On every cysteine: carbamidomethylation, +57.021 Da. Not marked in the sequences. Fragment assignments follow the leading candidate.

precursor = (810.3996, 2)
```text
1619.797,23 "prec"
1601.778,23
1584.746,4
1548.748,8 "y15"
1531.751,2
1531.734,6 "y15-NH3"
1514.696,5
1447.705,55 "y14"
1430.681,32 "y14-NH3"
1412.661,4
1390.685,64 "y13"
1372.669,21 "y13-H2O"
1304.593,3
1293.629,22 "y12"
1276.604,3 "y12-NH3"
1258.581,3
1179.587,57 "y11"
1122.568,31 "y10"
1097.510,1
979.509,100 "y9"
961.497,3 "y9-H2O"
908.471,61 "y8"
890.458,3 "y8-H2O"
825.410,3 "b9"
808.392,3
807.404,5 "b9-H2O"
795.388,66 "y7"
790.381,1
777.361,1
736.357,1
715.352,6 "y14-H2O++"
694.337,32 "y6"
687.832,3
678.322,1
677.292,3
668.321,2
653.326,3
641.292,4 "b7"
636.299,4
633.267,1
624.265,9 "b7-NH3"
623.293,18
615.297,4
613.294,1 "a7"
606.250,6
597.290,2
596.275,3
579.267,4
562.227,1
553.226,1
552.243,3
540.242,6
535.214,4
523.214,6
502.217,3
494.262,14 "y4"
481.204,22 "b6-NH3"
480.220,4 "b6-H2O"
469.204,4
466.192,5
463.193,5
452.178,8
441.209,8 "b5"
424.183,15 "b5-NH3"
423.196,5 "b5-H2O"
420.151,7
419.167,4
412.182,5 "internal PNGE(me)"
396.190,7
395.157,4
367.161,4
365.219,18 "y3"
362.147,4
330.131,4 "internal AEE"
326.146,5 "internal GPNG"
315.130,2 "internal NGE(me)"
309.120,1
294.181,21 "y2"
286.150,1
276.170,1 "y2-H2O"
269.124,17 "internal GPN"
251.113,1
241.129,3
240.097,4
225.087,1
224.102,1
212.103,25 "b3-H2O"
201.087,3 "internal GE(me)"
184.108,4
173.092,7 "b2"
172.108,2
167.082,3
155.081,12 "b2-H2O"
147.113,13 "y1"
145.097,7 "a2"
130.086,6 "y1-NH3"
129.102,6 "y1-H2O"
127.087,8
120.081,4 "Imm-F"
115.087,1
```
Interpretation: ATGPNGE(me)ALTAEEAFK [probable]
Modifications: methylation on E7
Formula: C70H110N18O26
Precursor mass error: +0.5 ppm
Protein: Phenylalanine ammonia-lyase 1 (PAL1, P35510)
Precursor neutral mass: 1618.785 Da

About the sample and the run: Sample: Arabidopsis thaliana. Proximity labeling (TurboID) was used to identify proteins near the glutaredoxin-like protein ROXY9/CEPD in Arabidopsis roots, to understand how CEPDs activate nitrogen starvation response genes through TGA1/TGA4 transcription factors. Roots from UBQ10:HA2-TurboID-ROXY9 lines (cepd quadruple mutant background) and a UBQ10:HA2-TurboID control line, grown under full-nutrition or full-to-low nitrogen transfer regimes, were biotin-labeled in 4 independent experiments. Proteins were cut into peptides with trypsin. What were the spectra measured on? Q Exactive HF. The peak lists were processed by MaxQuant, which moves fragments of known charge to their 1+ m/z.